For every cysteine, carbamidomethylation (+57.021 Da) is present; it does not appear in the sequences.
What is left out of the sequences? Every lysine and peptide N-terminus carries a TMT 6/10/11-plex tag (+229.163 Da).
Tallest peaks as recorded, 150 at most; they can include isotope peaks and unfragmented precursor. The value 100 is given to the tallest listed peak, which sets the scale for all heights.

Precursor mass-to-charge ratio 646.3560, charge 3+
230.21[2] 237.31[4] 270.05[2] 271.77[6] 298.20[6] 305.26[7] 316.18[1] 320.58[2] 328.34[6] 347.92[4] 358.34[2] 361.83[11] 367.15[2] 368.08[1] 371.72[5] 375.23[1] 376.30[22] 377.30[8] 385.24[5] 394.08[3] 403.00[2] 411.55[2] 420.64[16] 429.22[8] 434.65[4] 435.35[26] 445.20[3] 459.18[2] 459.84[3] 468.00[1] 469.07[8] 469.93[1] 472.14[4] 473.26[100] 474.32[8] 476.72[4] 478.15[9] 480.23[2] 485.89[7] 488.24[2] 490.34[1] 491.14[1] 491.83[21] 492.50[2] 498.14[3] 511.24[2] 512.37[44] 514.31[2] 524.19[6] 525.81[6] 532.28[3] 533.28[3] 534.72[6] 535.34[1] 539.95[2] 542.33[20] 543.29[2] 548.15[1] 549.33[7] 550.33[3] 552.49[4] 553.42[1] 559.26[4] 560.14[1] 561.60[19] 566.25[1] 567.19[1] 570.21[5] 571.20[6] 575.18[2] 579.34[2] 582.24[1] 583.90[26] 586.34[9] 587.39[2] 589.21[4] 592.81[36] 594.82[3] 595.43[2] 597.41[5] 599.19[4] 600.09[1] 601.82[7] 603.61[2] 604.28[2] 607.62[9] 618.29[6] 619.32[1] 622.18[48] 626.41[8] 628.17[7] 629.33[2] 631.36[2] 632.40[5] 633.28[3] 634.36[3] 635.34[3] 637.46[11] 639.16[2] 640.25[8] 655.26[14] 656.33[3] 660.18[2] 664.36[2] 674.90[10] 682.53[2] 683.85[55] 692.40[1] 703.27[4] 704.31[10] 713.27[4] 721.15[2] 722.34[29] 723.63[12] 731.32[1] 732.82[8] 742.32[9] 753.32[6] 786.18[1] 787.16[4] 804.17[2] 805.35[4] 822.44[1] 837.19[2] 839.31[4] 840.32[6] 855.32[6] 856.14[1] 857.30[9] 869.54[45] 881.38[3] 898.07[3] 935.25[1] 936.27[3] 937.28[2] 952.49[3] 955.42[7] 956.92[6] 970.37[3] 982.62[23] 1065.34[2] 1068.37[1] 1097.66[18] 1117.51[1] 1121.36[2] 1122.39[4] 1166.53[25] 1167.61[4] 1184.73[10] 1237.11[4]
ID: PGQPLFLDSIS[Phospho]PK 0.99
Modified residues: phosphorylation on S11 | Monoisotopic mass: 1936.0477 Da | Precursor mass error: -0.8 ppm | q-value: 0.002 | Protein's organism: Homo sapiens | Precursor neutral mass: 1936.046 Da | Stretches of unproven order: P1-Q3, P4-L5, I10-S11
Matched peaks:
b5++: 361.83
y1: 376.30
b6++: 435.35
y2: 473.26
y2 isotope: 474.32
y6++: 478.15
b7++: 491.83
b3: 512.37
y3-H3PO4: 542.33
y3-H3PO4 isotope: 543.29
b9-H2O++: 583.90
b9++: 592.81
b11-H3PO4++: 683.85
y10-H2O++ or b5-H2O: 704.31
b5: 722.34
b6: 869.54
y6: 955.42
b7: 982.62
b8: 1097.66
b9: 1184.73

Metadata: Organism of origin: Homo sapiens. Sample conditions: strain: HEK293T; material: cells; extract: phosphopeptide enrichment (Fe-NTA); fraction: 1. Digestion was done with trypsin. The instrument was Orbitrap Fusion Lumos, and the fragmentation method was CID. The fragment scans are low resolution (about ±0.5 m/z).